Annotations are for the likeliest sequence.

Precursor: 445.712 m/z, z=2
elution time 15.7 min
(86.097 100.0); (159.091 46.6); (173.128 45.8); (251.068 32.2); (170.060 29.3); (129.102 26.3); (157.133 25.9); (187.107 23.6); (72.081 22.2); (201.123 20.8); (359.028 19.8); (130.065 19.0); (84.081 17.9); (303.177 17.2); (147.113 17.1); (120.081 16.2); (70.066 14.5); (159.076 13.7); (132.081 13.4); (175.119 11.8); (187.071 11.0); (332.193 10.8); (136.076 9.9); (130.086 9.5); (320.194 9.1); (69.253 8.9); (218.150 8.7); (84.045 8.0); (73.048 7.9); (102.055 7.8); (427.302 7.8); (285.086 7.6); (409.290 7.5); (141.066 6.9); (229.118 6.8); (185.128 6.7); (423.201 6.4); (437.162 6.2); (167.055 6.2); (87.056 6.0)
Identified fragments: y1 +K (147.113); y2 +A (218.150); y3 +N (332.193); y1-H2O (129.102); y1-NH3 (130.086); y2-NH3 (201.123); immonium K-NH3 (84.081); immonium N (87.056); immonium W (159.091)
Candidates, best first:
- WDAWNAK, 0.85
Modified residues: none
Explained intensity: 24%
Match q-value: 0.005
Order taken from the database: W1-W4

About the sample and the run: Proteins of the sea anemone Heteractis magnifica tentacle and column were profiled by integrating transcriptome and shotgun proteomics to catalogue venom and functional protein families. This deposit holds tissue proteome runs; the tissues were compared descriptively. Digest: trypsin. Fragmentation by HCD; spectra measured on Q Exactive.